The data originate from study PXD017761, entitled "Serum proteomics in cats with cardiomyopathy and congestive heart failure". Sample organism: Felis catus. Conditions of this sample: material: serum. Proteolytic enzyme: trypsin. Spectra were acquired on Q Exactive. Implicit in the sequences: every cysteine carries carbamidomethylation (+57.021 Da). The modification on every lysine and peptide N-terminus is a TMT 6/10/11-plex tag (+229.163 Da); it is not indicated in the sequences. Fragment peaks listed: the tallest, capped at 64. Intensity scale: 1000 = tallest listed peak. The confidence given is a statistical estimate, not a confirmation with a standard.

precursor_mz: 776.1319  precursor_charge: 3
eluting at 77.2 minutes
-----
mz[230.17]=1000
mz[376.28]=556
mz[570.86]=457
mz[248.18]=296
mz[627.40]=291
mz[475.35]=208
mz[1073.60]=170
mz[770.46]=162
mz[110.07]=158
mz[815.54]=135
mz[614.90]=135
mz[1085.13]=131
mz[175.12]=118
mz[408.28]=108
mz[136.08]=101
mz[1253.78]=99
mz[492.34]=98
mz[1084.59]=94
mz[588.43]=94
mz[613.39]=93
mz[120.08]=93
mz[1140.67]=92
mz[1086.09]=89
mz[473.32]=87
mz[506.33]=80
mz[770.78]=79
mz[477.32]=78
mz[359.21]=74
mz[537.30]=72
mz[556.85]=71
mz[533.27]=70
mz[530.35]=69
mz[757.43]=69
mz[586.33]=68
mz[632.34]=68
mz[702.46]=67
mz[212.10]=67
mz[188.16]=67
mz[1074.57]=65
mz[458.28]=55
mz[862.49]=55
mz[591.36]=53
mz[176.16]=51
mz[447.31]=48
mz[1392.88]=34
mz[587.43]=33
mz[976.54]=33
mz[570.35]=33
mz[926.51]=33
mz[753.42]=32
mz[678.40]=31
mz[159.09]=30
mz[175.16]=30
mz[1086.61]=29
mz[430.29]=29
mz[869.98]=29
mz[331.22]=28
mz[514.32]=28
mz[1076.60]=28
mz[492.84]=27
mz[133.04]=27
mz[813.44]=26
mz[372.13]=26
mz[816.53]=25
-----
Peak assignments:
376.28 → y1
475.35 → y2
588.43 → y3
702.46 → y4
862.49 → y5
976.54 → y6
1073.60 → y7
537.30 → y7^2
359.21 → b1
458.28 → b2
815.54 → b3
408.28 → b3^2
506.33 → b5^2
570.86 → b6^2
1253.78 → b7
627.40 → b7^2
869.98 → b11^2
926.51 → b12^2
331.22 → a1
430.29 → a2
770.46 → precursor-NH3^3
212.10 → int PN
372.13 → int PNC
133.04 → immonium C(cam)
230.17 → whole tag
Best candidate: EVKPVELPNCNLVK
Chance of being right: 99%
Modified residues: only the fixed ones
Mass error: +1.7 ppm
Explained intensity: 58%
Bonds covered: 12 of 13
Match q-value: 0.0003
Measured neutral mass: 2325.374 Da
Residues whose order the peaks leave open: P4-V5